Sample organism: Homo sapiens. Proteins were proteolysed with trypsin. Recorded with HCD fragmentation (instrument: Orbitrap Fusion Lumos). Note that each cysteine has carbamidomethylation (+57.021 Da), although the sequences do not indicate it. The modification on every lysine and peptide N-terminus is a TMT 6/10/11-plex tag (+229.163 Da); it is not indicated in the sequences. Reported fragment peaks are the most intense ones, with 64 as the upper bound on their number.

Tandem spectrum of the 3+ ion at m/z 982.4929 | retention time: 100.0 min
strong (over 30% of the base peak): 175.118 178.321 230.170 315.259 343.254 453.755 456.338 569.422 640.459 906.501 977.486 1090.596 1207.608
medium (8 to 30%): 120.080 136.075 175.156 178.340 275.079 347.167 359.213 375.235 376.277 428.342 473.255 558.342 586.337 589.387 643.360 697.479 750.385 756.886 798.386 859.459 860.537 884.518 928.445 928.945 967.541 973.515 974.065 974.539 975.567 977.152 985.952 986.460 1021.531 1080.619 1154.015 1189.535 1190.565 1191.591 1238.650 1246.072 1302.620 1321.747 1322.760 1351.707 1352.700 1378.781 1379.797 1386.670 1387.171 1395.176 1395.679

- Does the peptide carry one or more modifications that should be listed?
  No, nothing to report.

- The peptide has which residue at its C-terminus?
  Arginine, written R.

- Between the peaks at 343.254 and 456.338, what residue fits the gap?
  The peaks are 113.084 apart, matching leucine or isoleucine (L/I) with residue mass 113.084.

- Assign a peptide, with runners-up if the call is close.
  LLLAGYDDFNCNIWDAMKGDR
Match probability: 0.99

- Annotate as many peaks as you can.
  * 230.17 = whole tag
* 453.76 = y6++
* 343.25 = b1
* 456.34 = b2
* 175.12 = y1
* 569.42 = b3
* 1090.60 = b8
* 640.46 = b4
* 906.50 = y6
* 1207.61 = y8
* 315.26 = a1
* 928.95 = y13++ M+1
* 120.08 = immonium F
* 697.48 = b5
* 975.57 = b7
* 1021.53 = y7
* 136.08 = immonium Y
* 928.45 = y13++
* 347.17 = y3
* 986.46 = y14++ M+1
* 860.54 = b6
* 428.34 = a2
* 1352.70 = b10 M+1
* 275.08 = NC internal
* 985.95 = y14++
* 1351.71 = b10
Looks chimeric with: EGGLGPLNIPLLADVTR (2+, m/z 982.57): y3 375.24, b3 473.26, b4 586.34, b5 643.36, y8 884.52, b8 967.54, b9 1080.62